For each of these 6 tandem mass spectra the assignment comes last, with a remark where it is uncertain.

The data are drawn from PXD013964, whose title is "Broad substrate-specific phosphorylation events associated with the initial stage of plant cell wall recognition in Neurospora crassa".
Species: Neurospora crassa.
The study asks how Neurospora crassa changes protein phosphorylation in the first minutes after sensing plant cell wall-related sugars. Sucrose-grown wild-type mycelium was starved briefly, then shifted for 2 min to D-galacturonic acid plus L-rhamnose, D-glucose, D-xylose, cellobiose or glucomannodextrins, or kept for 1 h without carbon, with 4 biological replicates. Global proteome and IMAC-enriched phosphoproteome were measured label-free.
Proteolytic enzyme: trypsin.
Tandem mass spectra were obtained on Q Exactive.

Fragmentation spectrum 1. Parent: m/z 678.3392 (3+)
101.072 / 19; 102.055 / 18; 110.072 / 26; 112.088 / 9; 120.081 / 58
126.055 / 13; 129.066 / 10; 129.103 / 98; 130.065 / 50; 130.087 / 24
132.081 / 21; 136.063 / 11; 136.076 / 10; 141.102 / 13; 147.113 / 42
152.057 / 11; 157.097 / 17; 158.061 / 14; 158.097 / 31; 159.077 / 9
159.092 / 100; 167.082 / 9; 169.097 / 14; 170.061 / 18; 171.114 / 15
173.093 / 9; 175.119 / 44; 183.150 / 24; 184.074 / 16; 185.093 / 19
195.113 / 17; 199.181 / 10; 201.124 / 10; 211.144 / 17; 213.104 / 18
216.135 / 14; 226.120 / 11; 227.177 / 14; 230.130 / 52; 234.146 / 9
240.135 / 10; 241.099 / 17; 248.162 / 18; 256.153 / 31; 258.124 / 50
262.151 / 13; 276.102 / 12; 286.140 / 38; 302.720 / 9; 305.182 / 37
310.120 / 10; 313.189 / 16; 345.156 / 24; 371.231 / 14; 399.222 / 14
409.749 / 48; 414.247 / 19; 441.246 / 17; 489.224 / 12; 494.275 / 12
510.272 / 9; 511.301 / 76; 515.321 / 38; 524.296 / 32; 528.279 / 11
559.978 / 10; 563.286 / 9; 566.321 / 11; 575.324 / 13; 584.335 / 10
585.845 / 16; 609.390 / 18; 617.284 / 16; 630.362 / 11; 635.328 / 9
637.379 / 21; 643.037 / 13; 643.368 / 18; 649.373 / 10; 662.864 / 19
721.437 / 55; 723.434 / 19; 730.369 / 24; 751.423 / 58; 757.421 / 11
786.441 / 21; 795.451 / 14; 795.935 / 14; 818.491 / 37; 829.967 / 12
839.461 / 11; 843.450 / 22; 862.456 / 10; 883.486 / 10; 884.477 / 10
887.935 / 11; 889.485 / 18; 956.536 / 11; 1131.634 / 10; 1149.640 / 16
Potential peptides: {"WASPSKQPQRPSS[Phospho]PLGTK picked at isotope +1": "more likely than not, 75%", "WASPSKQPQRPS[Phospho]SPLGTK picked at isotope +1": "less likely, 10%"}
These differ only in where the modification sits.
Observed mass: 2031.996 Da (M+1 peak)
Annotated peaks, taking the likeliest candidate: y1 at 147.113; y2 at 248.162; y3 at 305.182; y5 at 515.321; y15 3+ at 563.286; b2 at 258.124; b3 at 345.156; y1-H2O at 129.103; y1-NH3 at 130.087; y4-NH3 2+ at 201.124; y6-H3PO4 at 584.335; y11-H3PO4 at 1149.640; y11-H3PO4 2+ at 575.324; a2 at 230.130; PSK internal at 313.189; PSKQ internal at 441.246; imm. Q at 101.072; imm. R-NH3 at 112.088; imm. W at 159.092

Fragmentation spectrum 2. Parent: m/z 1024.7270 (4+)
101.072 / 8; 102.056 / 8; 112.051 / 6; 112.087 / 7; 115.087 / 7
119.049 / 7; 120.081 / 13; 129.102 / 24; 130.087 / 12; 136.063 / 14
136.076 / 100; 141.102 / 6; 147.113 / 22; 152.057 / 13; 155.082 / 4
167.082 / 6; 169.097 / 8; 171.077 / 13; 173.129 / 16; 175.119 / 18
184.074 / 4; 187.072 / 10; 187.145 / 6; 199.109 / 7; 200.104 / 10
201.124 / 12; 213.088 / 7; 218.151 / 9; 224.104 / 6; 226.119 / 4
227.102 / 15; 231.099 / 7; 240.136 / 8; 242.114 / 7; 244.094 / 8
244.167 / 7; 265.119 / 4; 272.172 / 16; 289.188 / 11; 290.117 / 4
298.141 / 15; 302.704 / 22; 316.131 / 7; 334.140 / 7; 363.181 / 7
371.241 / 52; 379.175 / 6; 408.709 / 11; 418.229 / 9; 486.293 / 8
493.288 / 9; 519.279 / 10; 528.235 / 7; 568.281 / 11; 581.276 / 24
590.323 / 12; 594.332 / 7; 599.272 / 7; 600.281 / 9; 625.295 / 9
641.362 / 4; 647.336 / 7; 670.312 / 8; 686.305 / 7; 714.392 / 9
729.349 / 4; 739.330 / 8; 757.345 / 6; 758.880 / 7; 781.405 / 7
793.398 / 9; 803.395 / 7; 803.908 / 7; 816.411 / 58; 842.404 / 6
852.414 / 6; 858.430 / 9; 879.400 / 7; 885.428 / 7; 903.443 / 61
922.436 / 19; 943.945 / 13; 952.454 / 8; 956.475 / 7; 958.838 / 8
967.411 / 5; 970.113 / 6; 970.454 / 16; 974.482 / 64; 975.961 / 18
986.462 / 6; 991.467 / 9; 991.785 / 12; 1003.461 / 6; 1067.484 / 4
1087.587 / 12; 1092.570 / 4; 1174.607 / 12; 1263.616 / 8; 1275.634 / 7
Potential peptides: {"TLRPGS[Phospho]KTSISSGS[Phospho]IAQASTYSGSTAYTSIASPEATEAAK picked at isotope +1": "less likely, 20%", "TLRPGS[Phospho]KTSIS[Phospho]SGSIAQASTYSGSTAYTSIASPEATEAAK picked at isotope +1": "less likely, 15%", "TLRPGS[Phospho]KTSISS[Phospho]GSIAQASTYSGSTAYTSIASPEATEAAK picked at isotope +1": "less likely, 10%", "TLRPGS[Phospho]KTS[Phospho]ISSGSIAQASTYSGSTAYTSIASPEATEAAK picked at isotope +1": "less likely, 10%"}
These differ only in where the modification sits.
Observed mass: 4094.879 Da (M+1 peak)
Annotated peaks, taking the likeliest candidate: y1 at 147.113; y2 at 218.151; y3 at 289.188; y4 at 418.229; y5 at 519.279; y8 at 816.411; y8 2+ at 408.709; y9 at 903.443; y10 at 974.482; y12 at 1174.607; y13 at 1275.634; b3 at 371.241; y1-H2O at 129.102; y1-NH3 at 130.087; y2-NH3 at 201.124; y9-H2O at 885.428; y10-H2O at 956.475; b6-H3PO4 at 594.332; b9-NH3 at 991.467; b19-H2O 2+ at 986.462; a2 at 187.145; PG internal at 155.082; PE-CO internal at 199.109; AQ internal at 200.104; TE-H2O internal at 213.088; PE internal at 227.102; TE internal at 231.099; TY internal at 265.119; PEA internal at 298.141; PEATE internal at 528.235; PEATEA internal at 599.272; imm. Q at 101.072; imm. E at 102.056; imm. R-NH3 at 112.087; imm. Y at 136.076; PEATEA internal 13C at 600.281

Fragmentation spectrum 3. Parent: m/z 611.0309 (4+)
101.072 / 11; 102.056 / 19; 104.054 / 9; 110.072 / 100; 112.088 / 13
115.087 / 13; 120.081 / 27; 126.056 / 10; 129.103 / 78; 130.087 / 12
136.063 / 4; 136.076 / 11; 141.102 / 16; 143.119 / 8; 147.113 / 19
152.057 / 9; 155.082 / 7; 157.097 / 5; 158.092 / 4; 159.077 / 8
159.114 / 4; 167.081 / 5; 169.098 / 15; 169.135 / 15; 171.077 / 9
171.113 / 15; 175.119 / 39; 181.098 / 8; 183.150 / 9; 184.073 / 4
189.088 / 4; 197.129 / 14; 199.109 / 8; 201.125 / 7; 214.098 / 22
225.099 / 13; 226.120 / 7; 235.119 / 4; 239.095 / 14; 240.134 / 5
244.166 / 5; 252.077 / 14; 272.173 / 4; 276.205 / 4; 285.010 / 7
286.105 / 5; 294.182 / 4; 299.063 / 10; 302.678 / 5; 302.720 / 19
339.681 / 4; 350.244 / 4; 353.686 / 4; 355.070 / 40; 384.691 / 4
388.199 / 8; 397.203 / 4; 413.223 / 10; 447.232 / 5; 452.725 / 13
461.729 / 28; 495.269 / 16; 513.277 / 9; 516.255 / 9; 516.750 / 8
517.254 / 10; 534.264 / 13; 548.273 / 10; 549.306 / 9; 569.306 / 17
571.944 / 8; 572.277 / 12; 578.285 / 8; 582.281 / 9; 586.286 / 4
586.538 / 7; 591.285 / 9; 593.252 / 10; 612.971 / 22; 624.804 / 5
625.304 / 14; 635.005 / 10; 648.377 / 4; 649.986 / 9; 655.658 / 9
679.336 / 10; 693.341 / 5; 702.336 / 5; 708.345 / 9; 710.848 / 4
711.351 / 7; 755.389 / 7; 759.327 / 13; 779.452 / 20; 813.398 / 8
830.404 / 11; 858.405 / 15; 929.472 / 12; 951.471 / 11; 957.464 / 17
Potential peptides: {"AREESEGVVHSVGT[Phospho]PGPHSGSAGR picked at isotope +1": "more likely than not, 65%", "AREESEGVVHS[Phospho]VGTPGPHSGSAGR picked at isotope +1": "less likely, 20%"}
These differ only in where the modification sits.
Observed mass: 2440.094 Da (M+1 peak)
Annotated peaks, taking the likeliest candidate: y1 at 175.119; y5 at 447.232; y6 at 534.264; y8 2+ at 384.691; y10 2+ at 461.729; b7 at 759.327; b8 at 858.405; b9 at 957.464; b11 2+ at 591.285; y1-NH3 at 158.092; y6-H2O at 516.255; y10-H2O 2+ at 452.725; y14-H3PO4 2+ at 624.804; y15-H3PO4 2+ at 693.341; b11-H2O 2+ at 582.281; b14-H3PO4 2+ at 710.848; a8 at 830.404; a9 at 929.472; p-H3PO4 4+ at 586.286; imm. E at 102.056; imm. H at 110.072; imm. R-NH3 at 112.088; y6-H2O 13C at 517.254; p-H3PO4 4+ 13C at 586.538; y14-H3PO4 2+ 13C at 625.304; b14-H3PO4 2+ 13C at 711.351

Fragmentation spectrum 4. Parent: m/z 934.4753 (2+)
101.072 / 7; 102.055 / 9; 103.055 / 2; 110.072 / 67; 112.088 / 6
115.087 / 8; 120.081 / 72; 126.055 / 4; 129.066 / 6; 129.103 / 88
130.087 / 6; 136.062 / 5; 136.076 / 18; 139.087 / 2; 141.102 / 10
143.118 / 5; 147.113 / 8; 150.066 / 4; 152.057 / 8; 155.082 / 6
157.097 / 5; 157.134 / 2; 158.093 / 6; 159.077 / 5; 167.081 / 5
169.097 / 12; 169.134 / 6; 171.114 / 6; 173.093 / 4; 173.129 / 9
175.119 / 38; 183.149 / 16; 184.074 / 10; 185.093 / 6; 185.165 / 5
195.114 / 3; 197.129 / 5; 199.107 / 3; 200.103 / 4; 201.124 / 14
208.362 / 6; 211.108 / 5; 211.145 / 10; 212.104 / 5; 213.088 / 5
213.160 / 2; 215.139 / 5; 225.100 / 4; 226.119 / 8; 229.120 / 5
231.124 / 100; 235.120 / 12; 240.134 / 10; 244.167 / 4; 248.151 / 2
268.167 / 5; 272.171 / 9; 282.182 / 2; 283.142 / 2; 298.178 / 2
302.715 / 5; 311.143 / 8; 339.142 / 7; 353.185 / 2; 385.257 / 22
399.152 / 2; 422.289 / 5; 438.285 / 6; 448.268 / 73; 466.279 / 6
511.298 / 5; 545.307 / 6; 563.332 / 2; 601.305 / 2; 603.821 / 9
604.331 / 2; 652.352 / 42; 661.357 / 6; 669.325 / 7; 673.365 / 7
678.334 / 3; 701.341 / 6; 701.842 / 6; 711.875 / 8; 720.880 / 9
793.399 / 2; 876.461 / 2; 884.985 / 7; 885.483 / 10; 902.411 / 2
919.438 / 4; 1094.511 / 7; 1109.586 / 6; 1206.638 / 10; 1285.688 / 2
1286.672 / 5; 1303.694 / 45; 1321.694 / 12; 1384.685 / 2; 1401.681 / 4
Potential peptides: {"SIKHPPS[Phospho]AFGHVGSPLR picked at isotope +1": "more likely than not, 70%", "SIKHPPSAFGHVGS[Phospho]PLR picked at isotope +1": "less likely, 20%"}
These differ only in where the modification sits.
Observed mass: 1866.936 Da (M+1 peak)
Annotated peaks, taking the likeliest candidate: y1 at 175.119; y3 at 385.257; y13 at 1401.681; y13 2+ at 701.341; b2 at 201.124; b4 at 466.279; b5 at 563.332; y1-NH3 at 158.093; y5-H2O at 511.298; y11-H3PO4 at 1109.586; y12-H3PO4 at 1206.638; y12-H3PO4 2+ at 603.821; y13-H3PO4 at 1303.694; y13-H3PO4 2+ at 652.352; y14-H3PO4 2+ at 720.880; b4-H2O at 448.268; a2 at 173.129; a4 at 438.285; p-H3PO4 2+ at 884.985; VG-CO internal at 129.103; VG internal at 157.097; SP-H2O internal at 167.081; PL-CO internal at 183.149; SP internal at 185.093; PP internal at 195.114; PL internal at 211.145; HP internal at 235.120; SPL internal at 298.178; imm. H at 110.072; imm. R-NH3 at 112.088; imm. F at 120.081; y13 2+ 13C at 701.842; p-H3PO4 2+ 13C at 885.483

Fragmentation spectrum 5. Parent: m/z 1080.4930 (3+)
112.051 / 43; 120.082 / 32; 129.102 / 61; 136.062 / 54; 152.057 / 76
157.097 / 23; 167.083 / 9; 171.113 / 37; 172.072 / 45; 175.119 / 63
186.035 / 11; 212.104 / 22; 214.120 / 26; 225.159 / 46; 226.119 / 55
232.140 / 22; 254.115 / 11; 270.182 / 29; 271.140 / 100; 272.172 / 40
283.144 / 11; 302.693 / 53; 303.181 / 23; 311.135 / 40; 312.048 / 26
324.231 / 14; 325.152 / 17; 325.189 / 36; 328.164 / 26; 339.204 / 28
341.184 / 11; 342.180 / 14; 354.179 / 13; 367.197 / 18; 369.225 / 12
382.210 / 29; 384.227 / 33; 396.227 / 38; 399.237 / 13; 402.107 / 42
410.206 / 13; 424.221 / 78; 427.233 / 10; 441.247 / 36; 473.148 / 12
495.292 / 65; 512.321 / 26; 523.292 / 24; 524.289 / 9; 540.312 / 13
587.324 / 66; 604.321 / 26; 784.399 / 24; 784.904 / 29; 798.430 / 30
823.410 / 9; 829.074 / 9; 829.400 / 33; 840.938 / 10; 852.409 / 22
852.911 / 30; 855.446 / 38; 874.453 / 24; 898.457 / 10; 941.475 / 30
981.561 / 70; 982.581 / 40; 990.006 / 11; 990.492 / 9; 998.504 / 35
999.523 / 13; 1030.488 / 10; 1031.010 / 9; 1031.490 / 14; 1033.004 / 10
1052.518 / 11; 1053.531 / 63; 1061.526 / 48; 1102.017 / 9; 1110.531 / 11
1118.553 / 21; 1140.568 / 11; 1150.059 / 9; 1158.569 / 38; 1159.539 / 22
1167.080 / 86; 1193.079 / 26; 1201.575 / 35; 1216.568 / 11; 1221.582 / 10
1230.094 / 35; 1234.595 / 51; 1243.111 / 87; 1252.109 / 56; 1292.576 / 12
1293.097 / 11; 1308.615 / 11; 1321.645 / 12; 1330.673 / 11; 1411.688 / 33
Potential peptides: {"LGVNGVTS[Phospho]PNGS[Phospho]NSNLRPSSSPTGPNGVQAGR picked at isotope +1": "highly likely, 90%", "LGVNGVT[Phospho]SPNGS[Phospho]NSNLRPSSSPTGPNGVQAGR picked at isotope +1": "less likely, 5%"}
These differ only in where the modification sits.
Observed mass: 3238.457 Da (M+1 peak)
Stretches of unproven order: L1-G2, T7-N10, G11-S12, S14-N15, P18-S20, P22-T23, P25-N26, G27-Q29
Annotated peaks, taking the likeliest candidate: y1 at 175.119; y2 at 232.140; y3 at 303.181; y6 at 587.324; y8 at 798.430; y9 at 855.446; y11 at 1053.531; y12 at 1140.568; y15 at 1411.688; y16 2+ at 784.399; y17 2+ at 840.938; y19 2+ at 941.475; y20 2+ at 998.504; y22 2+ at 1110.531; b2 at 171.113; b3 at 270.182; b4 at 384.227; b5 at 441.247; b6 at 540.312; y20-NH3 2+ at 990.006; y21-H3PO4 2+ at 1033.004; y22-H3PO4 2+ at 1061.526; y22-NH3 2+ at 1102.017; y23-H3PO4 2+ at 1118.553; y24-H3PO4 2+ at 1167.080; b4-NH3 at 367.197; b5-NH3 at 424.221; b6-NH3 at 523.292; a6 at 512.321; GVN internal at 271.140; GVNG internal at 328.164; y16 2+ 13C at 784.904

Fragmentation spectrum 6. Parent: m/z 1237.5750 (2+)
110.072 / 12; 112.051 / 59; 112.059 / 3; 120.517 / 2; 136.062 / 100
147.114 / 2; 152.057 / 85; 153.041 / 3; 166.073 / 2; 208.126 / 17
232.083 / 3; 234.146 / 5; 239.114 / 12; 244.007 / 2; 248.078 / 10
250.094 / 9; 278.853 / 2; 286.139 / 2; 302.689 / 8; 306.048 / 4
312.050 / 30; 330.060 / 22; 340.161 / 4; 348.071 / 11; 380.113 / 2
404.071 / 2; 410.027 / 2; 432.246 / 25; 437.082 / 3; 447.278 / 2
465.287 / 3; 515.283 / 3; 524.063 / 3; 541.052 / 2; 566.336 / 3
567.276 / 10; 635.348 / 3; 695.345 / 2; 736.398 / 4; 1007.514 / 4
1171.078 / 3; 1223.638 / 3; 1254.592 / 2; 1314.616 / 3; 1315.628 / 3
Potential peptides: {"LITHTSTSTTPTPSSSSSST[Phospho]PTSK picked at isotope +1": "less likely, 35%", "LITHTSTSTTPTPSSSSSS[Phospho]TPTSK picked at isotope +1": "less likely, 5%", "LITHTSTSTTPT[Phospho]PSSSSSSTPTSK picked at isotope +1": "less likely, 5%", "LITHTSTSTTPTPSSSS[Phospho]SSTPTSK picked at isotope +1": "less likely, 5%"}
These differ only in where the modification sits.
Observed mass: 2473.135 Da (M+1 peak)
Annotated peaks, taking the likeliest candidate: y1 at 147.114; y2 at 234.146; y4 at 432.246; b4 at 465.287; b5 at 566.336; y5-H3PO4 at 515.283; b4-H2O at 447.278; b6-H2O at 635.348; b7-H2O at 736.398; b12-H2O at 1223.638; imm. H at 110.072